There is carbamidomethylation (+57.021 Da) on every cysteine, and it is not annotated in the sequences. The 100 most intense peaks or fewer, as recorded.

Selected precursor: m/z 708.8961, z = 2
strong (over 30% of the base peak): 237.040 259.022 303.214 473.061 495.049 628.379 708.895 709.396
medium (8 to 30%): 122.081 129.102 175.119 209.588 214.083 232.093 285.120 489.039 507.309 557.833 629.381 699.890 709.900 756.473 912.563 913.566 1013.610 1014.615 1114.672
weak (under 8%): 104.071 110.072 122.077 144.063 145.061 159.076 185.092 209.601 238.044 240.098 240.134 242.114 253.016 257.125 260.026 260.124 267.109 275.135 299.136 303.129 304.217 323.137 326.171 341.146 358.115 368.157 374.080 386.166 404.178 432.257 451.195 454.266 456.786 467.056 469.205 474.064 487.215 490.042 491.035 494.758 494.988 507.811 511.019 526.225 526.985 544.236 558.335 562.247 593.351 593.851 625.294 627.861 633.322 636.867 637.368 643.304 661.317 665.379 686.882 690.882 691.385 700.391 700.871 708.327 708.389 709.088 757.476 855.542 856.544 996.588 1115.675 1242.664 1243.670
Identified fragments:
  175.119 y1+ +R
  303.214 y2+ +K
  432.257 y3+ +E
  628.379 y5+ +PV
  756.473 y6+ +K
  855.542 y7+ +V
  912.563 y8+ +G
  456.786 y8++
  1013.610 y9+ +T
  507.309 y9++
  557.833 y10++ +T
  593.351 y11++ +A
  636.867 y12++ +S
  665.379 y13++ +G
  145.061 b2+ +SG
  232.093 b3+ +S
  303.129 b4+ +A
  404.178 b5+ +T
  562.247 b7+ +TG
  661.317 b8+ +V
  1242.664 b13+
  996.588 y9-NH3+
  627.861 y12-H2O++
  214.083 b3-H2O+
  285.120 b4-H2O+
  386.166 b5-H2O+
  487.215 b6-H2O+
  544.236 b7-H2O+
  643.304 b8-H2O+
  275.135 a4+
  633.322 a8+
  699.890 precursor-H2O++
  708.895 precursor++
  159.076 internal-SA
  242.114 internal-SAT-H2O
  260.124 internal-SAT
  326.171 internal-PVE
  454.266 internal-KPVE
  304.217 y2+ isotope
  507.811 y9++ isotope
  558.335 y10++ isotope
  593.851 y11++ isotope
  629.381 y5+ isotope
  637.368 y12++ isotope
  700.391 precursor-H2O++ isotope
  709.396 precursor++ isotope
  709.900 precursor++ 2nd isotope
  757.476 y6+ isotope
  856.544 y7+ isotope
  913.566 y8+ isotope
  1014.615 y9+ isotope
  1243.670 b13+ isotope
ID: SGSATTGVKPVEKR
How sure: secure, 99%
PTMs: none; Molecular formula: C59H105N19O21; Share of listed intensity explained: 57%; Bond coverage: 12 of 13; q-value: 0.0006

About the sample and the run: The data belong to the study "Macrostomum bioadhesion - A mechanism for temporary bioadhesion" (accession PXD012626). The specimen is from Macrostomum lignano. Sample conditions: strain: DV1. Digested with trypsin. MS2 spectra: HCD, acquired on Q Exactive.